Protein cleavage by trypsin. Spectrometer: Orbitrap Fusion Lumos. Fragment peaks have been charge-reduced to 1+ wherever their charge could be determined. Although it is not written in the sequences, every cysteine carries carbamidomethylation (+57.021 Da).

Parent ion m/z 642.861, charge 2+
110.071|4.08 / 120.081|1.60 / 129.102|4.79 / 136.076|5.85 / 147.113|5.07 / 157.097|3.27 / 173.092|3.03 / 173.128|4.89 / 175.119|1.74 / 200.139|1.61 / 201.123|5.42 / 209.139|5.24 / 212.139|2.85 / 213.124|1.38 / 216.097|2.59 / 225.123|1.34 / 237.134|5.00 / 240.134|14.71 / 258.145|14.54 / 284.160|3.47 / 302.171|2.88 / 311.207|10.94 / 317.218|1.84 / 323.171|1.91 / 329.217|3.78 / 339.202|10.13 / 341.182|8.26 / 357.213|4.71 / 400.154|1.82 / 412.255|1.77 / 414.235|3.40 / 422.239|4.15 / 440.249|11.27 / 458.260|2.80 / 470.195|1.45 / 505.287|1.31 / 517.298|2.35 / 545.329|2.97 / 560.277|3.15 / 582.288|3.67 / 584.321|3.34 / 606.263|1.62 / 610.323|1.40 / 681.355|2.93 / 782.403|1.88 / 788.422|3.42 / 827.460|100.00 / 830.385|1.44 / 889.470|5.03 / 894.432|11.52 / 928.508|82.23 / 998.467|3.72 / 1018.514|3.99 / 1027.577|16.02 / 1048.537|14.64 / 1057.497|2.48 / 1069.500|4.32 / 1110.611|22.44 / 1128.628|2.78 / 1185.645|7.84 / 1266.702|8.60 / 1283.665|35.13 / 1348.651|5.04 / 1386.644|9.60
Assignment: VGTVTPNVAEAVK
Confidence: confident
Molecular formula: C56H97N15O19
Calculated monoisotopic mass: 1283.7085 Da
Share of listed intensity explained: 64%
Observed mass: 1283.707 Da
Stretches of unproven order: P6-V8, A9-E10, A11-V12
Matched peaks:
* 147.113 = y1
* 317.218 = y3
* 517.298 = y5
* 827.460 = y8
* 414.235 = y8²⁺
* 928.508 = y9
* 1027.577 = y10
* 1128.628 = y11
* 1185.645 = y12
* 157.097 = b2
* 258.145 = b3
* 357.213 = b4
* 458.260 = b5
* 505.287 = y10-H2O²⁺
* 1110.611 = y11-H2O
* 584.321 = y12-H2O²⁺
* 240.134 = b3-H2O
* 339.202 = b4-H2O
* 440.249 = b5-H2O
* 129.102 = a2
* 329.217 = a4
* 173.128 = int TV-CO
* 201.123 = int TV
* 284.160 = int TVT-H2O
* 302.171 = int TVT
* 582.288 = int PNVAEA